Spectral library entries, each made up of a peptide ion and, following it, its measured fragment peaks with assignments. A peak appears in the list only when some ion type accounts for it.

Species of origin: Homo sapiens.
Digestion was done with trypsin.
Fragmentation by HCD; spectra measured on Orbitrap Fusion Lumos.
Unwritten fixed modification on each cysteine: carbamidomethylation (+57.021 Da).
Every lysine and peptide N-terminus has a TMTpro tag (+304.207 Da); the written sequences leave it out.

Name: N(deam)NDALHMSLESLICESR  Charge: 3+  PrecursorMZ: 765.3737
(1461.6838 m/z, 13) "y_12"
(1324.6245 m/z, 64) "y_11"
(1193.5835 m/z, 85) "y_10"
(1106.5511 m/z, 21) "y_9"
(993.4674 m/z, 33) "y_8"
(864.4245 m/z, 28) "y_7"
(833.4330 m/z, 100) "b_5"
(805.4384 m/z, 17) "a_5"
(777.3923 m/z, 7) "y_6"
(759.3694 m/z, 7) "b_11^2+"
(731.3450 m/z, 10) "y_12^2+"
(720.3489 m/z, 50) "b_4"
(715.8500 m/z, 7) "b_10^2+"
(664.3088 m/z, 7) "y_5"
(649.3123 m/z, 30) "b_3"
(594.7860 m/z, 15) "b_8^2+"
(585.7809 m/z, 16) "b_8-18^2+"
(551.2689 m/z, 9) "b_7^2+"
(551.2238 m/z, 8) "y_4"
(534.1980 m/z, 6) "y_4-17"
(485.7497 m/z, 46) "b_6^2+"
(420.2417 m/z, 14) "b_1"
(305.2143 m/z, 6) "whole tag"
(269.1064 m/z, 8) "int(HM)"
(262.1508 m/z, 13) "y_2"
(175.1186 m/z, 7) "y_1"
(110.0712 m/z, 69) "H immonium"
Certainty: 0.95